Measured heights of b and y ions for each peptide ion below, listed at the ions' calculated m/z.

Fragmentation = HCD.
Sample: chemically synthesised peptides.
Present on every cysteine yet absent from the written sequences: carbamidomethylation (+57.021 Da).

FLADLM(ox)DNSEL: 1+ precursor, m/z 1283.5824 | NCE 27
261.160 [28.0] b2
332.197 [8.0] b3
447.224 [62.0] b4
560.308 [73.0] b5
724.282 [87.0] y6
822.370 [100.0] b7
837.366 [52.0] y7
936.413 [69.0] b8
952.393 [23.0] y8
1023.445 [99.0] b9
1136.514 [7.0] y10
1152.488 [63.0] b10

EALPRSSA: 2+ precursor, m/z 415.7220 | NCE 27
201.087 [14.0] b2
259.140 [25.0] y5(2+)
315.682 [5.0] y6(2+)
420.220 [6.0] y4
517.273 [100.0] y5
630.357 [15.0] y6
701.394 [3.0] y7

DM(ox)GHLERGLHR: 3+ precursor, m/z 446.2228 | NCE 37
156.593 [1.0] y2(2+)
175.119 [75.0] y1
241.645 [1.0] y4(2+)
263.070 [8.0] b2
312.178 [9.0] y2
319.696 [15.0] y5(2+)
384.217 [27.0] y6(2+)
440.759 [78.0] y7(2+)
482.283 [19.0] y4
509.289 [49.0] y8(2+)
537.799 [100.0] y9(2+)
611.317 [2.0] y10(2+)
638.385 [1.0] y5
767.427 [1.0] y6

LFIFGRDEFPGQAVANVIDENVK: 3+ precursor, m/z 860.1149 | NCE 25
147.113 [5.0] y1
246.181 [2.0] y2
261.160 [28.0] b2
360.224 [5.0] y3
374.244 [10.0] b3
489.267 [8.0] y4
521.312 [2.0] b4
550.801 [4.0] y10(2+)
563.290 [2.0] b9(2+)
586.320 [2.0] y11(2+)
604.294 [21.0] y5
611.816 [3.0] b10(2+)
640.327 [3.0] b11(2+)
650.349 [3.0] y12(2+)
704.356 [35.0] b12(2+)
717.378 [64.0] y6
727.386 [51.0] y14(2+)
734.435 [2.0] b6
739.875 [100.0] b13(2+)
789.409 [25.0] b14(2+)
800.920 [6.0] y15(2+)
816.446 [16.0] y7
824.928 [13.0] b15(2+)
849.462 [2.0] b7
881.949 [6.0] b16(2+)
930.489 [50.0] y8
931.483 [46.0] b17(2+)
978.504 [13.0] b8
1001.526 [81.0] y9
1029.516 [6.0] y19(2+)
1100.595 [32.0] y10
1103.050 [13.0] y20(2+)
1125.573 [74.0] b9
1159.592 [13.0] y21(2+)
1171.632 [20.0] y11
1233.127 [1.0] y22(2+)
1279.647 [8.0] b11
1299.690 [2.0] y12
1356.712 [3.0] y13
1407.706 [7.0] b12
1453.765 [2.0] y14
1478.743 [8.0] b13
1577.811 [3.0] b14

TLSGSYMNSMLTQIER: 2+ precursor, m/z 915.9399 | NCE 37
175.119 [86.0] y1
215.139 [74.0] b2
304.162 [20.0] y2
545.304 [25.0] y4
646.352 [47.0] y5
759.436 [43.0] y6
890.476 [37.0] y7
977.508 [72.0] y8
1091.551 [100.0] y9
1222.592 [84.0] y10
1385.655 [35.0] y11
1472.687 [23.0] y12
1529.709 [28.0] y13
1616.741 [39.0] y14

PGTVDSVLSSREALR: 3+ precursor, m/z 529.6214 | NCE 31
155.081 [14.0] b2
175.119 [6.0] y1
256.129 [9.0] b3
355.198 [2.0] b4
359.240 [2.0] y3
409.728 [2.0] y7(2+)
466.270 [4.0] y8(2+)
470.225 [4.0] b5
515.804 [3.0] y9(2+)
559.320 [29.0] y10(2+)
614.812 [1.0] b12(2+)
616.833 [45.0] y11(2+)
666.367 [32.0] y12(2+)
716.891 [41.0] y13(2+)
745.402 [100.0] y14(2+)

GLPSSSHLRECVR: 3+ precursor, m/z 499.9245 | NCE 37
171.113 [7.0] b2
175.119 [15.0] y1
416.727 [2.0] y6(2+)
434.218 [3.0] y3
485.256 [4.0] y7(2+)
528.772 [6.0] y8(2+)
563.261 [5.0] y4
572.288 [31.0] y9(2+)
615.804 [100.0] y10(2+)
664.330 [60.0] y11(2+)

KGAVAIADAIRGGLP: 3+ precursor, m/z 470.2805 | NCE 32
116.071 [100.0] y1
186.124 [1.0] b2
229.155 [2.0] y2
257.161 [4.0] b3
356.229 [10.0] b4
427.266 [25.0] b5
499.299 [5.0] y5
533.822 [2.0] b11(2+)
540.350 [22.0] b6
562.333 [1.0] b12(2+)
576.840 [4.0] y12(2+)
590.844 [32.0] b13(2+)
611.388 [4.0] b7
612.383 [11.0] y6
647.385 [22.0] b14(2+)
683.420 [10.0] y7
726.414 [11.0] b8
797.452 [2.0] b9
798.447 [12.0] y8
869.484 [6.0] y9
910.536 [5.0] b10
1180.680 [1.0] b13

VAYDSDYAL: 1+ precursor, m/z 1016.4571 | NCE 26
171.113 [9.0] b2
334.176 [10.0] b3
366.202 [3.0] y3
449.203 [31.0] b4
536.235 [30.0] b5
568.261 [5.0] y5
651.262 [100.0] b6
683.288 [10.0] y6
814.325 [66.0] b7
846.352 [19.0] y7
885.362 [75.0] b8

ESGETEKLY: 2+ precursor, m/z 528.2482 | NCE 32
182.081 [100.0] y1
217.082 [15.0] b2
274.103 [9.0] b3
295.165 [17.0] y2
327.179 [3.0] y5(2+)
403.146 [3.0] b4
423.260 [37.0] y3
504.194 [4.0] b5
552.303 [18.0] y4
633.236 [4.0] b6
653.350 [45.0] y5
761.331 [5.0] b7
782.393 [5.0] y6
839.415 [29.0] y7
874.415 [9.0] b8
926.447 [9.0] y8